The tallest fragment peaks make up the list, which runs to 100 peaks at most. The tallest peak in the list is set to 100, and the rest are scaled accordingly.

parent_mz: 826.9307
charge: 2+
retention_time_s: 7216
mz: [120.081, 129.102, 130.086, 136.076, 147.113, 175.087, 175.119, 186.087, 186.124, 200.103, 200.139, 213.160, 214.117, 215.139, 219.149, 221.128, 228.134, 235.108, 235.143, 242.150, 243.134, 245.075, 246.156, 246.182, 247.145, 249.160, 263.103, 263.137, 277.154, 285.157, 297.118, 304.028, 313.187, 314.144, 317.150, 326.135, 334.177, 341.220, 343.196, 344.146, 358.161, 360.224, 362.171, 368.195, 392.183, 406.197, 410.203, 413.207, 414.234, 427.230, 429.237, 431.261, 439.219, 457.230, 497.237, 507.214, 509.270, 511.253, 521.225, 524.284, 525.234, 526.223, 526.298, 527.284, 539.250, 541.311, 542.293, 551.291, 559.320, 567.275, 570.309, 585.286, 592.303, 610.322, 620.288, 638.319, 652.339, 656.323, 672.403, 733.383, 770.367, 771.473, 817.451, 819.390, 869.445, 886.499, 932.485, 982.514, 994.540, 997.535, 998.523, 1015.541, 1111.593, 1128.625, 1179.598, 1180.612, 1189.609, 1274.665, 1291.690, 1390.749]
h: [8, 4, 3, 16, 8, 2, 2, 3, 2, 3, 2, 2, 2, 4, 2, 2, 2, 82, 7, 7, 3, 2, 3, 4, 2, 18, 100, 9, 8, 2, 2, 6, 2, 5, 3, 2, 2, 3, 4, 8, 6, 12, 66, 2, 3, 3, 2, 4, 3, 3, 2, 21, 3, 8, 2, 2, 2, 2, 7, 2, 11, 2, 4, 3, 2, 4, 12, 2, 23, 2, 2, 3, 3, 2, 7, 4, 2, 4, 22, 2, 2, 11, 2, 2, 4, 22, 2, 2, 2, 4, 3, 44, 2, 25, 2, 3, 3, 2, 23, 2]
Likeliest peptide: DFVYIEDVIQANVK, almost certain, 99%
Modified residues: none; Error: +0.7 ppm; Backbone bonds with an ion: 12 of 13; Source protein: ADP-L-glycero-D-manno-heptose-6-epimerase (rfaD, A0AAI8MLG1); Protein's organism: Helicobacter cinaedi; Measured neutral mass: 1651.847 Da
Assigned peaks:
y1	147.113
y2	246.182
y3	360.224
y4	431.261
y5	559.320
y6	672.403
y7	771.473
y8	886.499
y9	1015.541
y10	1128.625
y11	1291.690
y12	1390.749
b2	263.103
b3	362.171
b4	525.234
b5	638.319
y1-H2O	129.102
y1-NH3	130.086
y3-NH3	343.196
y4-NH3	414.234
y5-NH3	542.293
y9-H2O	997.535
y9-NH3	998.523
y10-NH3	1111.593
y11-NH3	1274.665
a2	235.108
a3	334.177
a4	497.237
a5	610.322
internal-AN	186.087
internal-NV-CO	186.124
internal-QA	200.103
internal-VI	213.160
internal-NV	214.117
internal-IE-CO	215.139
internal-FV-CO	219.149
internal-VY-CO	235.143
internal-IQ	242.150
internal-IE	243.134
internal-ED	245.075
internal-FV	247.145
internal-YI-CO	249.160
internal-VY	263.137
internal-YI	277.154
internal-ANV	285.157
internal-IQA	313.187
internal-QAN	314.144
internal-EDV-H2O	326.135
internal-VIQ	341.220
internal-EDV	344.146
internal-IED	358.161
internal-YIE	406.197
internal-IQAN	427.230
internal-IEDV	457.230
internal-YIED	521.225
immonium F	120.081
immonium Y	136.076

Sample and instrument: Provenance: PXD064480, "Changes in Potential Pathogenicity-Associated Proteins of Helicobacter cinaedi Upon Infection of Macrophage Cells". Source organism: Helicobacter cinaedi CCUG 18818 = ATCC BAA-847. Sample details: strain: ATCC BAA-847. Protein digestion was performed with trypsin. Instrument of acquisition: Q Exactive HF.